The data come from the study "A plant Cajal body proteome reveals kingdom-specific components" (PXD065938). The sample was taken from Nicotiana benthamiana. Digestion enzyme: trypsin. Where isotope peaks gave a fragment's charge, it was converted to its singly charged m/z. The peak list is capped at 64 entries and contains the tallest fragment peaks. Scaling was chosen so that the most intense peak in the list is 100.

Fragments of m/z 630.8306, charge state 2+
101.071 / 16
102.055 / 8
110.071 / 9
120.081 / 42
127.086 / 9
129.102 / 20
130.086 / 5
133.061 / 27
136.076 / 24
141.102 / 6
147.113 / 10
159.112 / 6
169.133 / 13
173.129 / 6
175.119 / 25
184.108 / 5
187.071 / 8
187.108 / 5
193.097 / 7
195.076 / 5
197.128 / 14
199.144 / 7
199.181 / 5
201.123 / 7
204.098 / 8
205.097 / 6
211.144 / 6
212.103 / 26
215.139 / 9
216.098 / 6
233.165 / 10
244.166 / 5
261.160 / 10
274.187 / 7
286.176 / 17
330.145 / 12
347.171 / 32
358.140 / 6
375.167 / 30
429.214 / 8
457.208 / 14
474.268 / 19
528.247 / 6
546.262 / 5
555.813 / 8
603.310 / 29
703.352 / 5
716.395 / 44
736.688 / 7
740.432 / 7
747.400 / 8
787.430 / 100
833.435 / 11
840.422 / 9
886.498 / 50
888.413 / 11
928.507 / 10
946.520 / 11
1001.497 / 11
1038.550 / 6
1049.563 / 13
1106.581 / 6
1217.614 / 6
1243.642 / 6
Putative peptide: [+26.0157]-QGYVALEGLER (prob. 75%)
Precursor neutral mass: 1259.647 Da
What each peak is: 787.430 -> y7, 886.498 -> y8, 716.395 -> y6, 347.171 -> a3, 375.167 -> b3, 603.310 -> y5, 212.103 -> b2, 175.119 -> y1, 136.076 -> immonium Y, 474.268 -> y4, 101.071 -> immonium Q, 457.208 -> b4-NH3, 1049.563 -> y9, 127.086 -> a1, 102.055 -> immonium E, 187.071 -> internal-EG, 528.247 -> b5-NH3, 358.140 -> b3-NH3, 1106.581 -> y10, 195.076 -> b2-NH3, 184.108 -> a2